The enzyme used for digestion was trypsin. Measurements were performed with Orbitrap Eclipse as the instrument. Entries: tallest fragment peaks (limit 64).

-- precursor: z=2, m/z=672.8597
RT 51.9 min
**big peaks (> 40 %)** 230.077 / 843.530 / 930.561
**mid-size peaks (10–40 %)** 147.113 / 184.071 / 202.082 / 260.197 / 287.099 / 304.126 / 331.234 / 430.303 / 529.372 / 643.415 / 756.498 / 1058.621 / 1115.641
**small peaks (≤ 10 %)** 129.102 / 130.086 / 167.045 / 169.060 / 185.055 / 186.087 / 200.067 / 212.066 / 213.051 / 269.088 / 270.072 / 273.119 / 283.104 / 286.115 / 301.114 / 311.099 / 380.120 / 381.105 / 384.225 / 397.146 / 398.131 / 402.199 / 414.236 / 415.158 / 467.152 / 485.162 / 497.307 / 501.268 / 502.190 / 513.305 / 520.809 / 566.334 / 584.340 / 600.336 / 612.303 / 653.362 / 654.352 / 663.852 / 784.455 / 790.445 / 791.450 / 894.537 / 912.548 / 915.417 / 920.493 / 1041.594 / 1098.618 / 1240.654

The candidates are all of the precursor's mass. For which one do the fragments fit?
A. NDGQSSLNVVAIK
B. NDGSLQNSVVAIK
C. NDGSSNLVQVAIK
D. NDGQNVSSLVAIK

NDGQSSLNVVAIK, candidate A. The b and y ions that match come to 16 for A, 10 for B, 9 for C and 11 for D.

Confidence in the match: 99%
Peak identities:
m/z 930.561: y9
m/z 230.077: b2
m/z 843.530: y8
m/z 331.234: y3
m/z 1115.641: y11
m/z 643.415: y6
m/z 430.303: y4
m/z 756.498: y7
m/z 147.113: y1
m/z 202.082: a2
m/z 287.099: b3
m/z 260.197: y2
m/z 1058.621: y10
m/z 529.372: y5
m/z 130.086: y1-NH3
m/z 415.158: b4
m/z 269.088: b3-H2O
m/z 213.051: b2-NH3
m/z 398.131: b4-NH3
m/z 212.066: b2-H2O
m/z 1041.594: y10-NH3
m/z 270.072: b3-NH3
m/z 129.102: y1-H2O
m/z 1098.618: y11-NH3
m/z 520.809: y10-H2O 2+
m/z 186.087: int(GQ)
m/z 384.225: int(NVVA)
m/z 301.114: int(DGQ)
m/z 414.236: int(SLNV)
m/z 502.190: b5
m/z 912.548: y9-H2O
m/z 915.417: b9
m/z 402.199: int(SSLN)
m/z 663.852: parent-H2O 2+
m/z 397.146: b4-H2O
m/z 485.162: b5-NH3
m/z 273.119: int(GQS)